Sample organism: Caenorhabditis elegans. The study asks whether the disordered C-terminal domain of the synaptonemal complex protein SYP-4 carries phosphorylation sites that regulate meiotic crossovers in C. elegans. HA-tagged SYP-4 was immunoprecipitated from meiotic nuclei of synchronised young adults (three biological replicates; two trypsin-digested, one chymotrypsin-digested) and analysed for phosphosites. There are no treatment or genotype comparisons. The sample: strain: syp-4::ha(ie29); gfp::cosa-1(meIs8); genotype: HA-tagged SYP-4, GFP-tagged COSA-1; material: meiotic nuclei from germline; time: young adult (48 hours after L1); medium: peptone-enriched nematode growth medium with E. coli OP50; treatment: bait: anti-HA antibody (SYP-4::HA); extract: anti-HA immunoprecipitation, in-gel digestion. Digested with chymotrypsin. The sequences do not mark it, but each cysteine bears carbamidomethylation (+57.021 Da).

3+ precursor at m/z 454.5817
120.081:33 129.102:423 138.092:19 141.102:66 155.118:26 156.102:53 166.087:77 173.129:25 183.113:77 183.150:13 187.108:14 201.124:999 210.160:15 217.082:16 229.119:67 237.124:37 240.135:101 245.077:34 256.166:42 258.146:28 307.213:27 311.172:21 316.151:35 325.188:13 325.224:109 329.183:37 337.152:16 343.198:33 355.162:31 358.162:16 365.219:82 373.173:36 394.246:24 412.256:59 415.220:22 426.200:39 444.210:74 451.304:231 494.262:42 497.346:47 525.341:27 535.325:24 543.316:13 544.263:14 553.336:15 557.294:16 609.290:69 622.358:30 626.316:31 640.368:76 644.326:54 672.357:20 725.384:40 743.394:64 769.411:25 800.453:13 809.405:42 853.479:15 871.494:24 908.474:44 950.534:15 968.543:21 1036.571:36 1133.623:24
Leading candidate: DLPKVSIDEKAF 99%
Chemical formula: C62H100N14O20
Precursor mass error: -0.4 ppm
Matched intensity: 62%
Cleavages seen: 10 of 11
Source protein: Transaldolase (tald-1, Q966C7)
Taxon: Caenorhabditis elegans
Observed mass: 1360.723 Da
Stretches of unproven order: D1-L2
Matched peaks:
120.081 33 Imm-F
129.102 423 ?
138.092 19 ?
141.102 66 ?
155.118 26 ?
156.102 53 ?
166.087 77 y1
173.129 25 ?
183.113 77 y3++
183.150 13 ?
187.108 14 int. VS
201.124 999 a2
210.160 15 ?
217.082 16 int. DE-CO
229.119 67 b2
237.124 37 y2
240.135 101 int. EK-H2O
245.077 34 int. DE
256.166 42 ?
258.146 28 int. EK
307.213 27 ?
311.172 21 int. EKA-H2O
316.151 35 int. SID
325.188 13 ?
325.224 109 int. PKV
329.183 37 int. EKA
337.152 16 ?
343.198 33 ?
355.162 31 int. DEK-H2O
358.162 16 int. IDE
365.219 82 y3
373.173 36 int. DEK
394.246 24 ?
412.256 59 int. PKVS
415.220 22 int. VSID
426.200 39 ?
444.210 74 int. DEKA
451.304 231 ?
494.262 42 y4
497.346 47 ?
525.341 27 a5
535.325 24 b5-H2O
543.316 13 ?
544.263 14 ?
553.336 15 b5
557.294 16 ?
609.290 69 y5
622.358 30 b6-H2O
626.316 31 ?
640.368 76 b6
644.326 54 ?
672.357 20 ?
725.384 40 ?
743.394 64 ?
769.411 25 ?
800.453 13 ?
809.405 42 y7
853.479 15 ?
871.494 24 ?
908.474 44 y8
950.534 15 ?
968.543 21 ?
1036.571 36 y9
1133.623 24 y10